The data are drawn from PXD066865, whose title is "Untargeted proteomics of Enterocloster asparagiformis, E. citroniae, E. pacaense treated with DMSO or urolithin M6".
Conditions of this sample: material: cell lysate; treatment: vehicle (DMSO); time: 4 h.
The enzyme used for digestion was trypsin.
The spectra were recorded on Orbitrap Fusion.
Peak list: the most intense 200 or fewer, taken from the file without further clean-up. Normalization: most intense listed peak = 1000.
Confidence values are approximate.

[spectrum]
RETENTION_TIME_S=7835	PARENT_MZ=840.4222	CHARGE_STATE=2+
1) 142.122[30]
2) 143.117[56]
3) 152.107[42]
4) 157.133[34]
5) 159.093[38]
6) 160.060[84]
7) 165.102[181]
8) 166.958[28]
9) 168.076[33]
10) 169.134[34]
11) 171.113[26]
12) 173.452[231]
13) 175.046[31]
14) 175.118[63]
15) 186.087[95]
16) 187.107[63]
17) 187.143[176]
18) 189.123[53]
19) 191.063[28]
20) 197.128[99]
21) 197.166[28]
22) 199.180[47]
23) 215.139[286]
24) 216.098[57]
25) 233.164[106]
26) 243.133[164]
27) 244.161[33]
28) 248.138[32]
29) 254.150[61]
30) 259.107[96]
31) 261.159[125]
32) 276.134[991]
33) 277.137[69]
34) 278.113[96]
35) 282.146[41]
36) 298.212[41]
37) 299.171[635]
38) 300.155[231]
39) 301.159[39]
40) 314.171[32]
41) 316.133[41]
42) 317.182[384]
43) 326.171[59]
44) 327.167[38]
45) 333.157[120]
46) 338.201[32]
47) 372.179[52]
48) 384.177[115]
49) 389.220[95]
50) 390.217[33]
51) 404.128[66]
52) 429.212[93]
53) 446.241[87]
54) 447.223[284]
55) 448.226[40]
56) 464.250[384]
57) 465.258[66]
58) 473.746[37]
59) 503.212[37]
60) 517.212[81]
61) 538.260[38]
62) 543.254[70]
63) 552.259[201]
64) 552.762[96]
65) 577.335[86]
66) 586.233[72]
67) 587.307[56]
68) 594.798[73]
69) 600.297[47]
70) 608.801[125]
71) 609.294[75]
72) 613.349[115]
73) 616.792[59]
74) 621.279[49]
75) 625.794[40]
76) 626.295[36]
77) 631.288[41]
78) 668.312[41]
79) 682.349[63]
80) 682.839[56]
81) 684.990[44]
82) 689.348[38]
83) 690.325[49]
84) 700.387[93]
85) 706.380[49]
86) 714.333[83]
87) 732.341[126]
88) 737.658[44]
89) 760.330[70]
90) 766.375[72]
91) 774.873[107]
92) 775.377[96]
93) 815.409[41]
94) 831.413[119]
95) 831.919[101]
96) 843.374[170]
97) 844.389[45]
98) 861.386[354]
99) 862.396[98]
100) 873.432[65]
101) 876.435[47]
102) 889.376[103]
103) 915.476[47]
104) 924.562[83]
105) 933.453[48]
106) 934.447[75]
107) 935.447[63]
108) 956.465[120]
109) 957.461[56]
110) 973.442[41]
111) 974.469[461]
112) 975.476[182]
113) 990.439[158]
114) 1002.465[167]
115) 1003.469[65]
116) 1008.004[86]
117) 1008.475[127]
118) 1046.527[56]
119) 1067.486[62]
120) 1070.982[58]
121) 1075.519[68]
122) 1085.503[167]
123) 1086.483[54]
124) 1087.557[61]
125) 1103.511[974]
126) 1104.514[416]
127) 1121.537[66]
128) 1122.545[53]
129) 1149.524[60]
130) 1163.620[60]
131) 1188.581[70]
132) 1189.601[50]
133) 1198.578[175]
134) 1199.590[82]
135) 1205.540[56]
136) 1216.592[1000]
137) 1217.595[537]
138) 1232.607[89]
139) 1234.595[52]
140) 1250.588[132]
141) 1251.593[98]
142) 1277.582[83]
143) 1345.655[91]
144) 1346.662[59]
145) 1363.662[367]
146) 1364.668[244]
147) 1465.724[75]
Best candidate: no peptide assigned